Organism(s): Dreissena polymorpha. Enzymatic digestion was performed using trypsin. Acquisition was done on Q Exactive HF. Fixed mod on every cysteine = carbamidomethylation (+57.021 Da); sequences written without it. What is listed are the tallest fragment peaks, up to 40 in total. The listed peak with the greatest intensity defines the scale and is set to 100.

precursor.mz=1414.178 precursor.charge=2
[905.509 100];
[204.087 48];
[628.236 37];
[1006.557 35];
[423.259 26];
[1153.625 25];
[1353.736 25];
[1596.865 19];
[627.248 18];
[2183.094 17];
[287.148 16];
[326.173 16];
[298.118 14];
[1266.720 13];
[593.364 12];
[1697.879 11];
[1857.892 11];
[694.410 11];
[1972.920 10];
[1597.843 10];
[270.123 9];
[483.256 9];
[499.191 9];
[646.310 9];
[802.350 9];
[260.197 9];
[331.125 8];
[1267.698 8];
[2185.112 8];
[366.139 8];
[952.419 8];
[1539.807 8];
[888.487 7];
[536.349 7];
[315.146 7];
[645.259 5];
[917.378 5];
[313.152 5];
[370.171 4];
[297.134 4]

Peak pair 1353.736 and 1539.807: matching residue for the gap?
Taking the difference yields 186.071, in agreement with tryptophan (W), residue mass 186.079.

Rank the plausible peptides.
{"QWSNEPIDCTGWSLFTPNTGIYLK": "confident"}

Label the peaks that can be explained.
260.197: y2 | 423.259: y3 | 536.349: y4 | 593.364: y5 | 694.410: y6 | 905.509: y8 | 1006.557: y9 | 1153.625: y10 | 1266.720: y11 | 1353.736: y12 | 1539.807: y13 | 1596.865: y14 | 1697.879: y15 | 1857.892: y16 | 1972.920: y17 | 2183.094: y19 | 315.146: b2 | 645.259: b5 | 888.487: y8-NH3 | 297.134: b2-H2O | 298.118: b2-NH3 | 499.191: b4-NH3 | 627.248: b5-H2O | 628.236: b5-NH3 | 952.419: b8-H2O | 287.148: a2 | 313.152: int(TPN) | 326.173: int(PID) | 331.125: int(SNE) | 370.171: int(PNTG) | 483.256: int(PNTGI)

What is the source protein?
C3/C5 convertase (DPMN_149288, A0A9D4FB33), residues 190 to 213.

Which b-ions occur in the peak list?
b2 and b5.

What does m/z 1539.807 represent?
The peak at m/z 1539.807 comes from y13, that is, the last 13 residues (WSLFTPNTGIYLK), charge 1+.

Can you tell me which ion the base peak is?
You are looking at y8 at m/z 905.509, which corresponds to the last 8 residues (PNTGIYLK), charge 1+.